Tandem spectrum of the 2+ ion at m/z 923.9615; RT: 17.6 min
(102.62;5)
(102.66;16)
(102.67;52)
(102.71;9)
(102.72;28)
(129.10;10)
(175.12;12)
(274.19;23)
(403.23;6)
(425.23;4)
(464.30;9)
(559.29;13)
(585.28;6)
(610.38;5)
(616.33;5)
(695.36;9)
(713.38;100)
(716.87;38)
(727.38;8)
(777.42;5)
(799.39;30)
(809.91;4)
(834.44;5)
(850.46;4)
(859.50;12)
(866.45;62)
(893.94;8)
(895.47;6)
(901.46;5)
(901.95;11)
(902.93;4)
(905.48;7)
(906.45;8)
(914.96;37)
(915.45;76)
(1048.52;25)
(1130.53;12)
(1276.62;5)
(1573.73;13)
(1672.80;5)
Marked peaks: y(1) 175.12; y(2) 274.19; y(3) 403.23; y(9) 1048.52; y(12)(2+) 716.87; y(14)(2+) 809.91; y(15)(2+) 866.45; b(7) 799.39; b(10) 1130.53; b(14) 1573.73; b(15) 1672.80; b(11)-H2O(2+) 585.28; p-H2O(2+) 914.96; p-NH3(2+) 915.45
Possible peptides:
1) DIADRLDTTEGKEEVR, probability 0.99
Mods: none; Precursor mass error: +0.9 ppm; Bond coverage: 8 of 15; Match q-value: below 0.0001; Protein: von Willebrand factor type A (Amuc_1777, B2UMN9); Taxon: Akkermansia muciniphila; Measured neutral mass: 1845.908 Da; Residues whose order the peaks leave open: A3-D4, R5-D7, T8-E10, G11-E13

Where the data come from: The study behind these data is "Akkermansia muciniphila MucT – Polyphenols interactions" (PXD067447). The material is from Akkermansia muciniphila ATCC BAA-835. Conditions of this sample: strain: MucT (ATCC BAA-835); material: cells; medium: basal medium; treatment: vehicle control; time: 21 h. The proteins underwent trypsin digestion. Spectra were recorded on Orbitrap Exploris 480 using HCD fragmentation.